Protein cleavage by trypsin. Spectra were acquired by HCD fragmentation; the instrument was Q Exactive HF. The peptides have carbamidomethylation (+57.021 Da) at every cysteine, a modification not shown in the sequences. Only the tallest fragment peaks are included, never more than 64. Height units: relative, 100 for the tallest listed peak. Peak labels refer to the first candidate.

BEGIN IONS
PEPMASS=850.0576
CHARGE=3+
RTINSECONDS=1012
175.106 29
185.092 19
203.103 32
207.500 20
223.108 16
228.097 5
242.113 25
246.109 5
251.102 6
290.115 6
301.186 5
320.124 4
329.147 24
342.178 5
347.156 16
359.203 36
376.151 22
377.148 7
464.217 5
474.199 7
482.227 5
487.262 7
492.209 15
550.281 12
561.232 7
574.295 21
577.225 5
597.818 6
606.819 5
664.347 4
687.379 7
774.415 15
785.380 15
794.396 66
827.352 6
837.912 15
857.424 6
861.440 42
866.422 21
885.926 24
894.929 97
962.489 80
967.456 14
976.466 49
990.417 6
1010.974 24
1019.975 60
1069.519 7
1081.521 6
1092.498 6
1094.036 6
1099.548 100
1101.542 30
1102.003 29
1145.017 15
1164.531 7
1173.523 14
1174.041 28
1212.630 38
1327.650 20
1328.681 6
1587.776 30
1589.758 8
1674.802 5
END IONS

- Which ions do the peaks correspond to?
  a2 = 175.106 | b2-H2O = 185.092 | b2 = 203.103 | int SY-CO = 223.108 | int TGS-H2O = 228.097 | b3-H2O = 242.113 | int TGS = 246.109 | int SY = 251.102 | b4-H2O = 329.147 | y3-NH3 = 342.178 | b4 = 347.156 | y3 = 359.203 | int PYD = 376.151 | y4 = 487.262 | b5-H2O = 492.209 | y10++ = 550.281 | y5 = 574.295 | y11-H2O++ = 597.818 | y11++ = 606.819 | y6 = 687.379 | y7 = 774.415 | y14-H2O++ = 785.380 | y14++ = 794.396 | y15++ = 837.912 | y16-H2O++ = 857.424 | y8 = 861.440 | y16++ = 866.422 | y17-H2O++ = 885.926 | y17++ = 894.929 | y9 = 962.489 | y18-H2O++ = 967.456 | y18++ = 976.466 | y19-H2O++ = 1010.974 | y19++ = 1019.975 | y20-H2O++ = 1092.498 | y10 = 1099.548 | y21++ = 1145.017 | y22-H2O++ = 1164.531 | y22++ = 1173.523 | y11 = 1212.630 | y12 = 1327.650 | y14 = 1587.776 | y15 = 1674.802

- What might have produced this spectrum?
  TTGSYSYGGSPYDIHTSSLSQPSR (confidence 0.99)

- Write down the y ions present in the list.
  y3, y4, y5, y6, y7, y8, y9, y10, y11, y12, y14, y15, y16, y17, y18, y19, y21 and y22.

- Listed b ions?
  b2 and b4.

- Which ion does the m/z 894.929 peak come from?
  Assignment for m/z 894.929: y17++, i.e. the last 17 residues (GGSPYDIHTSSLSQPSR), charge 2+.